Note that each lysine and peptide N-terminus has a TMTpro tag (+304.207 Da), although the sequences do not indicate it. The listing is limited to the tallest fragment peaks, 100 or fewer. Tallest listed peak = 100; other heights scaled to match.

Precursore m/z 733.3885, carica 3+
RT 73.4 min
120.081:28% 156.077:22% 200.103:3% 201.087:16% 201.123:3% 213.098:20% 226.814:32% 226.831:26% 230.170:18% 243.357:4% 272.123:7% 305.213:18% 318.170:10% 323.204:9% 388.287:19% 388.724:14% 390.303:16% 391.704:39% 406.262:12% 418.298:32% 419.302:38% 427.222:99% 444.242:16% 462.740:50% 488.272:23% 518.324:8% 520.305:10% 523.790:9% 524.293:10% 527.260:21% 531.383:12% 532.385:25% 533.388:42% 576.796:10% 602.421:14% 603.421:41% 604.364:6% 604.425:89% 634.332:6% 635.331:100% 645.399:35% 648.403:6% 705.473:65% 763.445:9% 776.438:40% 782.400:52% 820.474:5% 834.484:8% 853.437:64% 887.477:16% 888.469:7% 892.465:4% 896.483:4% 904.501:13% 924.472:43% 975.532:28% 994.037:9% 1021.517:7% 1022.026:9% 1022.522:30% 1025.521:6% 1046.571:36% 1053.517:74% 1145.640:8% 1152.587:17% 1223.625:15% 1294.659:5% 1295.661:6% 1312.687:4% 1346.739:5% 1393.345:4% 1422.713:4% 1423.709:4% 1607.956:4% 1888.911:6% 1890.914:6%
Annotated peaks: 635.33 [b3], 1053.52 [b7], 853.44 [b5], 782.40 [b4], 924.47 [b6], 776.44 [y4], 1046.57 [y7], 645.40 [y3], 120.08 [imm(F)], 975.53 [y6], 488.27 [y6²⁺], 156.08 [y1], 213.10 [y2], 305.21 [tag ion], 1152.59 [b8], 201.09 [int(AE)], 444.24 [y5-NH3²⁺], 887.48 [y5-NH3], 1223.63 [b9], 388.72 [y4²⁺], 904.50 [y5], 406.26 [b1], 524.29 [y7²⁺+i], 520.31 [b2], 323.20 [y3²⁺], 763.45 [int(AQMK)], 523.79 [y7²⁺], 1145.64 [y8], 272.12 [int(AAE)], 1025.52 [a7], 1295.66 [b10+i], 1294.66 [b10], 896.48 [a6], 1423.71 [b11+i], 1422.71 [b11], 200.10 [int(AQ)]
Sequences that fit: {"TNDFAAEVAAQMKGH": "near certain, 99%"}
Molecular formula: C83[13C]14H154N22[15N]4O29S; Mass error: -0.5 ppm; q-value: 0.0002; Protein match: Elongation factor Ts (tsf, P61331); Position in protein: 294-308; Precursor neutral mass: 2197.144 Da

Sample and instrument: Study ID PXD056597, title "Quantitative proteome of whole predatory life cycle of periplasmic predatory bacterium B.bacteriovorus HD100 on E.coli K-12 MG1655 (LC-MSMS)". This one is from Bdellovibrio bacteriovorus HD100. Sample conditions: strain: HD100 and K-12 MG1655; material: cell pellet; genotype: wild type; medium: Ca/HEPES buffer. Enzymatic digestion was performed using trypsin. The experiment used Orbitrap Fusion Lumos as its mass spectrometer.